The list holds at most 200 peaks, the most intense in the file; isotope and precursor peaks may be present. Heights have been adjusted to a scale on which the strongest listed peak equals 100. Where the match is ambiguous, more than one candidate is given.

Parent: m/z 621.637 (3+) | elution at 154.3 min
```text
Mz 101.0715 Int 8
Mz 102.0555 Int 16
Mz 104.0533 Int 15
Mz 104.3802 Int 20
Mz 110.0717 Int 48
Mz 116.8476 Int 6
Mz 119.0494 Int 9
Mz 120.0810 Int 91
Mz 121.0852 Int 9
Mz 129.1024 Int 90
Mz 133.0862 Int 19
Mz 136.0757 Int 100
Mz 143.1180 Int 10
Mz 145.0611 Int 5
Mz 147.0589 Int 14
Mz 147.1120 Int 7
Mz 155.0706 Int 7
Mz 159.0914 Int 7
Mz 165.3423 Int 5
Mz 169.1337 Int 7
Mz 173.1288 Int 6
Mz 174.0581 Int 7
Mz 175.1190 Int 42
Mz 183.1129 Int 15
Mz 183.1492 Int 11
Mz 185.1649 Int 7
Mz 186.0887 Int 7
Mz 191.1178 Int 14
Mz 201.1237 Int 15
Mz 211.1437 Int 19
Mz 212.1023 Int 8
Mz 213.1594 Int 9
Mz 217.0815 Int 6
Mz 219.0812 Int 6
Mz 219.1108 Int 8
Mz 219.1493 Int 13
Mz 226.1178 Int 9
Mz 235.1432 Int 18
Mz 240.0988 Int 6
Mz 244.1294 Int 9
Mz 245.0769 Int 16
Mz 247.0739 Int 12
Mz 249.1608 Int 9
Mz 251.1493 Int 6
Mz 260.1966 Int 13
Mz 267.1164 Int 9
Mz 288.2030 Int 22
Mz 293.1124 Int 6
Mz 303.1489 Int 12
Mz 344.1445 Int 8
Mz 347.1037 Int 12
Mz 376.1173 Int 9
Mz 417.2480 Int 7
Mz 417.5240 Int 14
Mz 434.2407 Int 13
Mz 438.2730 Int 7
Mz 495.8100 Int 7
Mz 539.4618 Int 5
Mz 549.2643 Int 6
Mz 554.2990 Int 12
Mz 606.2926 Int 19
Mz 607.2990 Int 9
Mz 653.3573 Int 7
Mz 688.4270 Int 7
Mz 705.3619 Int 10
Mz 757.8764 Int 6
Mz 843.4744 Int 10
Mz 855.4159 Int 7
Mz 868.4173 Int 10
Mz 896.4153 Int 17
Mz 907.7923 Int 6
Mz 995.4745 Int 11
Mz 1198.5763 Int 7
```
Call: VFDKYQDVYVGDC(pam)KL, moderate
Measured neutral mass: 1861.889 Da
Assignments: [(260.1966, "y2 +KL"), (434.2407, "y3 +C(pam)"), (549.2643, "y4 +D"), (606.2926, "y5 +G"), (705.3619, "y6 +V"), (868.4173, "y7 +Y"), (896.4153, "b7"), (995.4745, "b8 +V"), (219.1493, "a2"), (347.1037, "int. GDC(pam)"), (101.0715, "Q immonium"), (120.0810, "F immonium"), (136.0757, "Y immonium"), (121.0852, "F immonium M+1"), (607.2990, "y5 M+1")]

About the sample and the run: The biological material was derived from Bordetella bronchiseptica. French press lysis; ultracentrifugation into soluble and insoluble fractions; short SDS-PAGE stacking, one gel slice per sample, in-gel trypsin digestion; nanoLC C18 500 mm, 170 min gradient; Q Exactive HCD top-15 DDA. Sample details: material: cells; medium: Stainer-Scholte medium. Digested with trypsin. MS instrument: Q Exactive.